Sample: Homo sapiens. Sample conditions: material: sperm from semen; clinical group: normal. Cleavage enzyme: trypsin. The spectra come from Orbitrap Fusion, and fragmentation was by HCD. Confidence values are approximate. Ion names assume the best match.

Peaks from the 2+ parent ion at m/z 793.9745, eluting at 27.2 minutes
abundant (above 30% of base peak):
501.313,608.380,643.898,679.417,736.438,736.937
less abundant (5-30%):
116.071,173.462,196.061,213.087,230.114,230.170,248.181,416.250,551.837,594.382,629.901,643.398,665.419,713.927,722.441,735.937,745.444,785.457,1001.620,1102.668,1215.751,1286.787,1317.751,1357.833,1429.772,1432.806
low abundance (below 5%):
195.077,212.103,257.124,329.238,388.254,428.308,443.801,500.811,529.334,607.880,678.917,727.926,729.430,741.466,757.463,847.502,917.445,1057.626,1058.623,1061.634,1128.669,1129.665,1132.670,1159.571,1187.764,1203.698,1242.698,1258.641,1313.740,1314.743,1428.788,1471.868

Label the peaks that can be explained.
116.07 y1, 230.11 y2, 416.25 b1, 529.33 b2, 1001.62 b4, 1102.67 b5, 551.84 b5++, 1215.75 b6, 608.38 b6++, 1286.79 b7, 643.90 b7++, 1357.83 b8, 679.42 b8++, 1471.87 b9, 736.44 b9++, 212.10 y2-H2O, 213.09 y2-NH3, 727.93 b9-NH3++, 388.25 a1, 1187.76 a6, 785.46 precursor-NH3++, 257.12 internal-AAN, 230.17 whole tag, 736.94 b9++ iso1

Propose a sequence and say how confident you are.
{"(tmt)-WIK(tmt)DTIAANP": "90%"}

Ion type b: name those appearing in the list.
b1, b2, b4, b5, b6, b7, b8 and b9.

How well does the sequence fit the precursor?
By calculation the m/z is 793.9690, which means an error of +7.0 ppm.